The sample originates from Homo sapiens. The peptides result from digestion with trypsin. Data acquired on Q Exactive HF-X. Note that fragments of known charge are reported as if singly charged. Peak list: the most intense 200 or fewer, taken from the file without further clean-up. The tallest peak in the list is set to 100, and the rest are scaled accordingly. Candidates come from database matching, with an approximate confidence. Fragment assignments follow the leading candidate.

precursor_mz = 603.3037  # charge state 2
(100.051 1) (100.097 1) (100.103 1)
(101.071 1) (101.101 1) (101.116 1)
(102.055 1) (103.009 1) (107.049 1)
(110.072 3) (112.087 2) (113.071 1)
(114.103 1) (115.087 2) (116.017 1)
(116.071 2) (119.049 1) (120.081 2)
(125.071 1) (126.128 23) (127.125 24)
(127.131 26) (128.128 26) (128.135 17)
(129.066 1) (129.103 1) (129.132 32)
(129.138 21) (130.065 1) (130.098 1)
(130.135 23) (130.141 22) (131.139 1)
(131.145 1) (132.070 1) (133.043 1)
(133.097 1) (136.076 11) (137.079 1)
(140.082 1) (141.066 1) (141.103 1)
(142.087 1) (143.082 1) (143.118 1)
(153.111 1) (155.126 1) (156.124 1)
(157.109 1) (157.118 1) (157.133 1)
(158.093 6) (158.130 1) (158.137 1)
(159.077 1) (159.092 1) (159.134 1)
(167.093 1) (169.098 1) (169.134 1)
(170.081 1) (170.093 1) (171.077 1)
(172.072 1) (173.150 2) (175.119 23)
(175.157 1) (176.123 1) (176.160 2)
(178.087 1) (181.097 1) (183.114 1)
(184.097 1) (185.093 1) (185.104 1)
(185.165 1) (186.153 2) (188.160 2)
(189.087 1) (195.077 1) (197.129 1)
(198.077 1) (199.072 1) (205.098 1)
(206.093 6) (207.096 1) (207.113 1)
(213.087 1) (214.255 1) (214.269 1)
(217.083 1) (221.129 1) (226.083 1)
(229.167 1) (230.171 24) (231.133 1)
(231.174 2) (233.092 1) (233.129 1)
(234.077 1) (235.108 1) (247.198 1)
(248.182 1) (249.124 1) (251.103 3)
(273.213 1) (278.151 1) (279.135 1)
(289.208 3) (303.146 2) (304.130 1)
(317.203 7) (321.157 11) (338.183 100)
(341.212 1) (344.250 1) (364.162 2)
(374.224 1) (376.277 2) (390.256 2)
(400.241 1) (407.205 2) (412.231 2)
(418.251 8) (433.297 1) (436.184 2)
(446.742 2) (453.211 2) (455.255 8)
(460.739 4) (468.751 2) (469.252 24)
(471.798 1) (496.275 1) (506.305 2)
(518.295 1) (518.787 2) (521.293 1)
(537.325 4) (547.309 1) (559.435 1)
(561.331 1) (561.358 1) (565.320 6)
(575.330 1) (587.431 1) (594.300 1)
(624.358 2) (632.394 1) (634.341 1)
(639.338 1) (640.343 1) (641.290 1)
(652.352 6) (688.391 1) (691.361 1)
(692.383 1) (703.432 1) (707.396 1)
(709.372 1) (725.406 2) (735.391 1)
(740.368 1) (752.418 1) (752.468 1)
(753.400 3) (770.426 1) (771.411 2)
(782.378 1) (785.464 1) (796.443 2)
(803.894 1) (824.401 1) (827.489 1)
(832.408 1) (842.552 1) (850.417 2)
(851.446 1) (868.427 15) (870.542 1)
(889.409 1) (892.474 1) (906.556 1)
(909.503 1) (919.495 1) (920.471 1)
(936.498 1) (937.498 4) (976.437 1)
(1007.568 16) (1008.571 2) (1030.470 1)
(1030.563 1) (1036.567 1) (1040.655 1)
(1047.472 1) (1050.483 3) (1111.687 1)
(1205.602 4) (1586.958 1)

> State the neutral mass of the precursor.
Result 1204.593 Da; calc: (m/z − 1.00728) × 2.

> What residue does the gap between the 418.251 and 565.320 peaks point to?
Peak-to-peak difference 147.069; matches phenylalanine (F), residue mass 147.068.

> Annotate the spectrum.
112.09 = imm R-NH3, 120.08 = imm F, 126.13 = tag reporter, 127.13 = tag reporter, 127.13 = tag reporter, 128.13 = tag reporter, 128.14 = tag reporter, 129.13 = tag reporter, 129.14 = tag reporter, 130.14 = tag reporter, 130.14 = tag reporter, 131.14 = tag reporter, 131.15 = tag reporter, 136.08 = imm Y, 137.08 = imm Y M+1, 157.11 = y1-H2O, 158.09 = y1-NH3, 171.08 = internal-ST-H2O, 175.12 = y1, 176.12 = y1 M+1, 189.09 = internal-ST, 199.07 = internal-TN[Deamidated]-H2O, 207.11 = internal-FS-CO, 217.08 = internal-TN[Deamidated], 221.13 = internal-TF-CO, 230.17 = whole tag, 231.17 = whole tag M+1, 235.11 = internal-FS, 249.12 = internal-TF, 289.21 = a1, 317.20 = b1, 321.16 = y2-NH3, 338.18 = y2, 390.26 = a2, 400.24 = b2-H2O, 418.25 = b2, 436.18 = y3-NH3, 453.21 = y3, 537.33 = a3, 547.31 = b3-H2O, 565.32 = b3, 594.30 = parent-H2O++, 624.36 = a4, 634.34 = b4-H2O, 641.29 = y5, 652.35 = b4, 725.41 = a5, 735.39 = b5-H2O, 753.40 = b5, 850.42 = b6-H2O, 868.43 = b6, 889.41 = y7, 1205.60 = parent

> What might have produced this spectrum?
1) [TMT6plex]-STFSTN[Deamidated]YR	confident

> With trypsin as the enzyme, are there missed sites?
Zero.

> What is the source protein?
Keratin, type I cytoskeletal 18 (KRT18, P05783), residues 7 to 14.

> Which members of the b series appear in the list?
b1, b2, b3, b4, b5 and b6.

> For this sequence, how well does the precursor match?
Against the calculated m/z of 603.3036, the error is +0.1 ppm.